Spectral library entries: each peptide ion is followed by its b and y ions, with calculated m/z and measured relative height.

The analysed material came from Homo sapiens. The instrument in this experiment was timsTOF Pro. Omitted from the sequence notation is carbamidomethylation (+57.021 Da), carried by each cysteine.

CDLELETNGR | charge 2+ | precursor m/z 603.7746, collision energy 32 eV
276.06:318 <b2>, 346.18:452 <y3>, 389.15:457 <b3>, 447.23:345 <y4>
576.27:134 <y5>, 689.36:166 <y6>, 818.40:999 <y7>, 931.48:287 <y8>
1046.51:202 <y9>

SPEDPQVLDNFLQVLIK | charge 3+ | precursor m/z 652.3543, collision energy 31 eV
373.28:682 <y3>, 429.16:536 <b4>, 472.35:171 <y4>, 600.41:999 <y5>
654.27:398 <b6>, 713.49:357 <y6>, 753.34:552 <b7>, 860.56:585 <y7>
866.43:463 <b8>, 974.60:366 <y8>, 981.45:536 <b9>, 1089.63:89 <y9>
1095.50:666 <b10>, 1202.71:479 <y10>, 1242.56:495 <b11>, 1301.78:292 <y11>

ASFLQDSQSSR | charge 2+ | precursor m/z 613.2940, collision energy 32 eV
262.15:999 <y2>, 349.18:820 <y3>, 564.27:564 <y5>, 679.30:906 <y6>
807.36:956 <y7>, 920.44:649 <y8>, 964.44:200 <b9>, 1154.54:64 <y10>

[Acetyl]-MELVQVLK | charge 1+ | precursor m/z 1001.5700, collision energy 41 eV
303.10:999 <b2>, 416.18:488 <b3>, 515.25:466 <b4>, 586.39:477 <y5>
643.31:410 <b5>

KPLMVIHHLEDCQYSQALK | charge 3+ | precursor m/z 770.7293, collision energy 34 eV
331.23:169 <y3>, 339.24:331 <b3>, 459.29:166 <y4>, 470.28:272 <b4>
478.78:220 <b8 2+>, 535.32:999 <b9 2+>, 546.32:345 <y5>, 599.84:211 <b10 2+>
657.36:281 <b11 2+>, 677.82:209 <y11 2+>, 682.43:185 <b6>, 709.39:143 <y6>
737.37:188 <b12 2+>, 746.35:195 <y12 2+>, 801.40:192 <b13 2+>, 814.88:145 <y13 2+>
819.49:251 <b7>, 837.45:169 <y7>, 882.93:216 <b14 2+>, 920.95:21 <y15 2+>
956.55:120 <b8>, 986.47:169 <y16 2+>, 997.48:131 <y8>, 1026.00:176 <b17 2+>
1043.02:326 <y17 2+>, 1082.54:195 <b18 2+>, 1091.54:246 <y18 2+>, 1112.50:138 <y9>
1241.55:141 <y10>

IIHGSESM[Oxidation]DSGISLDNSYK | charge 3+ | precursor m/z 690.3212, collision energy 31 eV
364.23:679 <b3>, 397.21:727 <y3>, 511.25:550 <y4>, 622.28:591 <b12 2+>
626.28:537 <y5>, 637.33:693 <b6>, 724.36:571 <b7>, 739.36:510 <y6>
826.39:999 <y7>, 871.40:619 <b8>, 921.89:666 <y17 2+>, 939.48:272 <y8>
986.42:313 <b9>, 996.50:714 <y9>, 1130.48:292 <b11>, 1243.56:503 <b12>

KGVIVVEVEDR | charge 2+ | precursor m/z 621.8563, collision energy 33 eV
398.28:988 <b4>, 497.34:733 <b5>, 647.30:843 <y5>, 746.37:799 <y6>
845.44:855 <y7>, 953.57:999 <b9>, 958.52:877 <y8>, 1057.59:877 <y9>
1114.61:943 <y10>